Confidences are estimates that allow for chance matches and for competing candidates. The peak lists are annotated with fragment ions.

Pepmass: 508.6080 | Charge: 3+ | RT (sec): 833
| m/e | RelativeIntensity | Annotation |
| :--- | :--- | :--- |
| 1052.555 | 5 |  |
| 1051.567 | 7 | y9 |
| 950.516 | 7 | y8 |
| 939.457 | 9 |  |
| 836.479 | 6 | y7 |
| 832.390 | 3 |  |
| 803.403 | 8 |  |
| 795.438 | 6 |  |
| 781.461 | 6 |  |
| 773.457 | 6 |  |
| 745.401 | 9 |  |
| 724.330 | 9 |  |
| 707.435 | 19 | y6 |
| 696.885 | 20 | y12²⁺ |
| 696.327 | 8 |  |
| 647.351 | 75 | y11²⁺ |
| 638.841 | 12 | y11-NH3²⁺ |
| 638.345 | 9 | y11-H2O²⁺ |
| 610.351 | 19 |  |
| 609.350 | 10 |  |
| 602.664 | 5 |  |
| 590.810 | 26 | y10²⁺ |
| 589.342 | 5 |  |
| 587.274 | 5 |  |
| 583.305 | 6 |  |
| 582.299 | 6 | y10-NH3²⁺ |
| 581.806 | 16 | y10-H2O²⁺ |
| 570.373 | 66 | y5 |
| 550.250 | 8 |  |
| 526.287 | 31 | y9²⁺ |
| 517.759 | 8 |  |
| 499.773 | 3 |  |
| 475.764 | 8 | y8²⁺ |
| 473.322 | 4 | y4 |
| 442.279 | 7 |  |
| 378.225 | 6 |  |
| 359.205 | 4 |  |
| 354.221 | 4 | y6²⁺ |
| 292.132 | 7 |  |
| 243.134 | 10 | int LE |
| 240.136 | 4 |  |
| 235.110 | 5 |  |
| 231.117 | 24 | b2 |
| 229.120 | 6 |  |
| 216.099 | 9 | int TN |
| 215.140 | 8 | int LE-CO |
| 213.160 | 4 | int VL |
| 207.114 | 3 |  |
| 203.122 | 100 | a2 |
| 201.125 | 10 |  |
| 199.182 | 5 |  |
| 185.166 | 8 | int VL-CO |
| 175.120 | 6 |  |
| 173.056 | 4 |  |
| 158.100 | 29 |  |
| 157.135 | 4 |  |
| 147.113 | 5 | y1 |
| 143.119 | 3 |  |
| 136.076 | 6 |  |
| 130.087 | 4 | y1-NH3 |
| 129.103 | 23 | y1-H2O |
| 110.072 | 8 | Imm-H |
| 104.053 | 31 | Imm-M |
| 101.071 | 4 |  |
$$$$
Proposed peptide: MVLETNEHPGRLK
Probability: 99%
Modified residues: none | Molecular formula: C65H110N20O20S | Monoisotopic mass: 1522.7926 Da | Mass error: +6.3 ppm | Cleavages seen: 10 of 12 | Precursor neutral mass: 1522.802 Da | Residues whose order the peaks leave open: G10-L12

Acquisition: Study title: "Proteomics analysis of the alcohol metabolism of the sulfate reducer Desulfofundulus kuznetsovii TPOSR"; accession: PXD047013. The sample is from Desulfofundulus sp. TPOSR. Experimental condition: strain: TPOSR (DSM 110707); genome: GCF_011393055.1; material: cells; treatment: lactate (20 mM) as electron donor; time: mid-exponential phase. Proteolytic enzyme: trypsin. The fragmentation method was HCD, and the measurements were made on Orbitrap Exploris 480.